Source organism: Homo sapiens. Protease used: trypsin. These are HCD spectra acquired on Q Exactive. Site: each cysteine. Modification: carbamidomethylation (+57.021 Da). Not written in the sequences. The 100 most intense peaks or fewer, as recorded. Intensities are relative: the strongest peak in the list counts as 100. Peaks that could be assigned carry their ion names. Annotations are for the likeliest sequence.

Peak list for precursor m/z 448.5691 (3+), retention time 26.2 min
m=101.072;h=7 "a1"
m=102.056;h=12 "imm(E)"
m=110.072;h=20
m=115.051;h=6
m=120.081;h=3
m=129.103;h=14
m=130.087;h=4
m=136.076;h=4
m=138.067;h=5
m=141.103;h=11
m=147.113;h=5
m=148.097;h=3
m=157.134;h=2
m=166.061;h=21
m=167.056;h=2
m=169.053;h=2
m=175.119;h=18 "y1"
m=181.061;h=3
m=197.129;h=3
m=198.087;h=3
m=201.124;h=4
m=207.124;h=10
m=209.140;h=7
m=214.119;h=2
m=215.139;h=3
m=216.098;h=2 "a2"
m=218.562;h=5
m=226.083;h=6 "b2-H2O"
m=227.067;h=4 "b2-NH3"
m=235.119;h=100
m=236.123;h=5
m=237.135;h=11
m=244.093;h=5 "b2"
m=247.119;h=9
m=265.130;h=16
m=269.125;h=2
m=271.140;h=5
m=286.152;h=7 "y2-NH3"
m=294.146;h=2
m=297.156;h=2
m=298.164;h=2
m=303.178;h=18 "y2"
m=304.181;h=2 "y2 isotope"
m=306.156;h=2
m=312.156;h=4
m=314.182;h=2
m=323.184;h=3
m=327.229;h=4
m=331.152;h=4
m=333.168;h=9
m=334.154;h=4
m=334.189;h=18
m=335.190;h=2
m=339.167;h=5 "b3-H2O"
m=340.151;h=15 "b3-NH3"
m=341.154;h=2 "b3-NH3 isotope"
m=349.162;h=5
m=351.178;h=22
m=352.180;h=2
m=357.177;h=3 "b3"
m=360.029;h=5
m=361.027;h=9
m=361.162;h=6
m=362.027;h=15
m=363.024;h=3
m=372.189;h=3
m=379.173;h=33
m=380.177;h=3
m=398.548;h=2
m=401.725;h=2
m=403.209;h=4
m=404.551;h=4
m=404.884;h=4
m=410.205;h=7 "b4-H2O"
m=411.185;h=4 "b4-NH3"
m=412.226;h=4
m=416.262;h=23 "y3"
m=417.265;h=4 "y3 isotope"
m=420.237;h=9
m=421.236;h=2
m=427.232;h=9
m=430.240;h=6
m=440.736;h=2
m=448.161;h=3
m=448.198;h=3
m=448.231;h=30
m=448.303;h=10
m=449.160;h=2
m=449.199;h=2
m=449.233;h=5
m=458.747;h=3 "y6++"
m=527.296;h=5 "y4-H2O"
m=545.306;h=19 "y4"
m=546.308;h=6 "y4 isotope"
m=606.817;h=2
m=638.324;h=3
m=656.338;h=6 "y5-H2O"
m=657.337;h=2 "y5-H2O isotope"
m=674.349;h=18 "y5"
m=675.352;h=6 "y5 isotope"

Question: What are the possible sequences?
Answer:
1) QDLAK(gg)EEIQR - 0.99

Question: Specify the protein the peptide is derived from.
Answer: Nuclear pore complex protein Nup88 (NUP88, Q99567), residues 580 to 589.

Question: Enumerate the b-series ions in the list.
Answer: b2 and b3.

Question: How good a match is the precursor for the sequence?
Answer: The calculated m/z comes out at 448.5686, for an error of +1.0 ppm.